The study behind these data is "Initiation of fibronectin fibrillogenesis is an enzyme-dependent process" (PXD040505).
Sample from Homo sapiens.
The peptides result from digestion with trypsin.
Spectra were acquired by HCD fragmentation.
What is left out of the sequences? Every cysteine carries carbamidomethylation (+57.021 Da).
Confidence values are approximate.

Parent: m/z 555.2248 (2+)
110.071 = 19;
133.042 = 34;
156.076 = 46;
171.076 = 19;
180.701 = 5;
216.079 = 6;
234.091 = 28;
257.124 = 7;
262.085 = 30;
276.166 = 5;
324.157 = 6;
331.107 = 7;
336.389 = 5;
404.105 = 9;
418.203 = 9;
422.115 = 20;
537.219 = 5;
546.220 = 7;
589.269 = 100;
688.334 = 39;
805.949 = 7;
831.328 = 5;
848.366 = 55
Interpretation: CTCVGNGRGE
Chance of being right: 0.85
Close rivals: none in contention
Modified residues: only the fixed ones
Formula: C40H68N16O17S2
Calculated mass: 1108.4390 Da
Mass error: -3.5 ppm
Share of listed intensity explained: 70%
Bond coverage: 4 of 9
Protein's organism: Homo sapiens
Order not shown by the fragments: C1-T2, G5-N6, G7-E10
Ions assigned: 133.042: a1; 234.091: a2; 262.085: b2; 404.105: b3-H2O; 418.203: y4; 422.115: b3; 546.220: p-H2O(2+); 589.269: y6; 688.334: y7; 848.366: y8